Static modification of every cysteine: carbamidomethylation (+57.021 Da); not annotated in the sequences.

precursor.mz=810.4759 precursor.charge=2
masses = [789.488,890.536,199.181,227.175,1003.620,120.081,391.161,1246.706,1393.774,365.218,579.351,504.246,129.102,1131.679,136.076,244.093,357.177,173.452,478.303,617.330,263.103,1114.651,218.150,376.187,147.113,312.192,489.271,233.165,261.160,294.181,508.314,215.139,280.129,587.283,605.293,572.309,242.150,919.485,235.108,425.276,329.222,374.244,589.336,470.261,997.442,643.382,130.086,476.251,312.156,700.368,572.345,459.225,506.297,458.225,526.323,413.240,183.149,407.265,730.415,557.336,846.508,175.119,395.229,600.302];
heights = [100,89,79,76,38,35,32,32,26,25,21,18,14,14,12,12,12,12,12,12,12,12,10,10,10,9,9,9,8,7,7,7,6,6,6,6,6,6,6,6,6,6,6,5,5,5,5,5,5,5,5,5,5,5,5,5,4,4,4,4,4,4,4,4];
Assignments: y1 +K 147.113; y2 +A 218.150; y3 +F 365.218; y4 +I 478.303; y5 +T 579.351; y7 +PI 789.488; y8 +T 890.536; y9 +L 1003.620; y10 +Q 1131.679; y11 +D 1246.706; y12 +F 1393.774; b2 +IL 227.175; b3 +F 374.244; b4 +D 489.271; b5 +Q 617.330; b6 +L 730.415; y1-H2O 129.102; y1-NH3 130.086; y10-NH3 1114.651; y10-H2O²⁺ 557.336; b5-NH3 600.302; a2 199.181; a5 589.336; LT internal 215.139; LF-CO internal 233.165; FD-CO internal 235.108; QL internal 242.150; DQ internal 244.093; LF internal 261.160; FD internal 263.103; LTP-H2O internal 294.181; LTP internal 312.192; DQL internal 357.177; LFD internal 376.187; FDQ internal 391.161; TPIT internal 413.240; LTPI internal 425.276; DQLT internal 458.225; LFDQ internal 504.246; PITIF internal 572.345; PITIFA internal 643.382; immonium F 120.081
Likeliest peptide: ILFDQLTPITIFAK, 0.99
Modified residues: none
Molecular formula: C79H126N16O20
Calculated monoisotopic mass: 1618.9334 Da
Precursor mass error: +2.4 ppm
Matched intensity: 86%
Bonds covered: 11 of 13
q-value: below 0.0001
Precursor neutral mass: 1618.937 Da
Residues the ladder does not order: P8-I9

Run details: Organisms in this study: Sulfurospirillum multivorans and Sulfurospirillum cavolei NBRC 109482. Recorded for this sample: material: cells; extract: crude extract, short SDS gel cleanup. Enzyme used for proteolysis: trypsin. The instrument in this experiment was Orbitrap Fusion; ions were fragmented by HCD.